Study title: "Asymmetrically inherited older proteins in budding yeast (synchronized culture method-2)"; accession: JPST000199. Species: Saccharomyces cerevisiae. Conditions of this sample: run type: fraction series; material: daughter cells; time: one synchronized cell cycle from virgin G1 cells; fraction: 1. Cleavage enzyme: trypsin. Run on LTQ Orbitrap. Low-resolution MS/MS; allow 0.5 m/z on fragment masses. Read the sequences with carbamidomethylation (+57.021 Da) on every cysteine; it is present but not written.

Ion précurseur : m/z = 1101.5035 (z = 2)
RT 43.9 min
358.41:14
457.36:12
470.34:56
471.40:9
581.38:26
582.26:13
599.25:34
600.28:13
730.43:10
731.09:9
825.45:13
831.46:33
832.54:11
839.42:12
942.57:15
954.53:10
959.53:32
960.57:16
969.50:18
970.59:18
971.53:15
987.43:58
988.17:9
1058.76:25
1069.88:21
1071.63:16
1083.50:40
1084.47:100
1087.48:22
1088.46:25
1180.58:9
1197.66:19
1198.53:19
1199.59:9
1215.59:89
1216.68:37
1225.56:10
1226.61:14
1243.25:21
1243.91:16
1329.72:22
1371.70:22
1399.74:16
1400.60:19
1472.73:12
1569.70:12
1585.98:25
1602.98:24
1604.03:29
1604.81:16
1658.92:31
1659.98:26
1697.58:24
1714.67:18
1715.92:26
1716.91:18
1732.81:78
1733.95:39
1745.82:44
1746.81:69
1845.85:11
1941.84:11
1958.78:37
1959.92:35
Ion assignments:
ion	m/z
y(4)	470.34
y(5)	599.25
y(6)	730.43
y(7)	831.46
y(8)	959.53
y(9)	1087.48
y(10)	1215.59
y(12)	1399.74
y(15)	1658.92
y(16)	1745.82
b(4)	457.36
b(10)	987.43
b(13)	1371.70
b(14)	1472.73
b(16)	1732.81
b(18)	1958.78
y(5)-H2O	581.38
y(8)-NH3	942.57
y(10)-H2O	1197.66
y(10)-NH3	1198.53
b(10)-H2O	969.50
b(12)-H2O	1225.56
b(12)-NH3	1226.61
b(18)-NH3	1941.84
y(4) isotope	471.40
y(5)-H2O isotope	582.26
y(5) isotope	600.28
y(7) isotope	832.54
y(8) isotope	960.57
y(10)-NH3 isotope	1199.59
y(10) isotope	1216.68
y(15) isotope	1659.98
b(16) isotope	1733.95
b(18) isotope	1959.92
Match: NDQVSGSDAIQQQTMEPEPK 0.99
Mods: none | Formula: C89H144N26O37S | Precursor mass error: +0.8 ppm | Explained intensity: 57% | Backbone bonds with an ion: 11 of 19 | Protein match: Protein HBT1 (HBT1, Q07653)